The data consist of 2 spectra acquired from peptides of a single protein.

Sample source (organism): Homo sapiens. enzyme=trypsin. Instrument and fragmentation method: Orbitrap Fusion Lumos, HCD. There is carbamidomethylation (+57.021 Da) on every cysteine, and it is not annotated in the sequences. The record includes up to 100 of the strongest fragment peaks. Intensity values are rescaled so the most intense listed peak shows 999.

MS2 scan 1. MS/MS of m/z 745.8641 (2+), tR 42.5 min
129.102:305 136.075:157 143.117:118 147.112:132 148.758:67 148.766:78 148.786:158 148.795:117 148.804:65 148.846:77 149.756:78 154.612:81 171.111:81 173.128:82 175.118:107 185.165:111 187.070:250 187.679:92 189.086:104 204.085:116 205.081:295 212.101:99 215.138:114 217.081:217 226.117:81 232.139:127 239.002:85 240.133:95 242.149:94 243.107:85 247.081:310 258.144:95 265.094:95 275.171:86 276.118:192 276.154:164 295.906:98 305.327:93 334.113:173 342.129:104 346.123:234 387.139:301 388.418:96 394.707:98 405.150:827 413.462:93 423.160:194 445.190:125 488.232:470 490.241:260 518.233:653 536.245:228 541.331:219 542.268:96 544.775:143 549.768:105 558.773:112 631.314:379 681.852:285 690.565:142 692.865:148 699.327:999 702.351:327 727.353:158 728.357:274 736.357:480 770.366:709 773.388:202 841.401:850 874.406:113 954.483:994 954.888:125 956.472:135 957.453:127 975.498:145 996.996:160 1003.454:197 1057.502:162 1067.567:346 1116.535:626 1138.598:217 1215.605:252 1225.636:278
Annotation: 205.081 [y2], 276.118 [y3], 975.498 [y9], 702.351 [y13 2+], 217.081 [b2], 346.123 [b3], 445.190 [b4], 874.406 [b8], 1003.454 [b9], 1116.535 [b10], 558.773 [b10 2+], 1215.605 [b11], 187.070 [y2-H2O], 727.353 [b7-H2O], 549.768 [b10-H2O 2+], 189.086 [a2], 488.232 [int TKEE]
Top candidate: SEEVATKEELVADA, 99%

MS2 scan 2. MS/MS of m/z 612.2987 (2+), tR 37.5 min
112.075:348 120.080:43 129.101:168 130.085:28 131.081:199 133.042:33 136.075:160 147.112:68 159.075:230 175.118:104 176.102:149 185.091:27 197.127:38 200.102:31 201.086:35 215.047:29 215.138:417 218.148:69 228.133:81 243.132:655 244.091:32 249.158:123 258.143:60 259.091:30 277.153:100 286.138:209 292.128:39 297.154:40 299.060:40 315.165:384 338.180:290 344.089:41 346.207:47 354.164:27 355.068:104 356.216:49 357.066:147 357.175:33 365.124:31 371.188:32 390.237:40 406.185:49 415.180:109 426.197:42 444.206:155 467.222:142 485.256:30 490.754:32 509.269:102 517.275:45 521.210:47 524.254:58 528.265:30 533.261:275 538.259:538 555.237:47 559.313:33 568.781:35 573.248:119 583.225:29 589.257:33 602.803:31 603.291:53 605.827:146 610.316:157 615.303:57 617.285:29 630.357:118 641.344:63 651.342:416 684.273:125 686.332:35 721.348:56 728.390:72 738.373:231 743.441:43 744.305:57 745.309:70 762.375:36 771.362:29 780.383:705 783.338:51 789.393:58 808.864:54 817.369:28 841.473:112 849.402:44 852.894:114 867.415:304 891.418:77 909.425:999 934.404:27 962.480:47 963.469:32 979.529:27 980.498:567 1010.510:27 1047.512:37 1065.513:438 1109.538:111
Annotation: 175.118 [y1], 338.180 [y2], 467.222 [y3], 538.259 [y4], 651.342 [y5], 780.383 [y6], 909.425 [y7], 1065.513 [y8], 533.261 [y8 2+], 568.781 [y9 2+], 159.075 [b2], 315.165 [b3], 444.206 [b4], 573.248 [b5], 686.332 [b6], 762.375 [y6-H2O], 891.418 [y7-H2O], 1047.512 [y8-H2O], 524.254 [y8-H2O 2+], 297.154 [b3-H2O], 426.197 [b4-H2O], 555.237 [b5-H2O], 131.081 [a2], 603.291 [precursor-H2O 2+], 201.086 [int AE], 215.138 [int EI-CO], 228.133 [int AK(fo)], 243.132 [int EI], 258.143 [int K(fo)E-CO], 259.091 [int EE], 286.138 [int K(fo)E], 357.175 [int AK(fo)E], 415.180 [int K(fo)EE], 528.265 [int K(fo)EEI], 136.075 [immonium Y]
Top candidate: SAK(fo)EEIAEYR, 90%

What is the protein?
Neurofilament medium polypeptide (NEFM, P07197).

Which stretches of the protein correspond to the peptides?
SAKEEIAEYR (312-321), SEEVATKEELVADA (592-605).

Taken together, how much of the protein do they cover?
That is 24 of 916 residues, so 3%.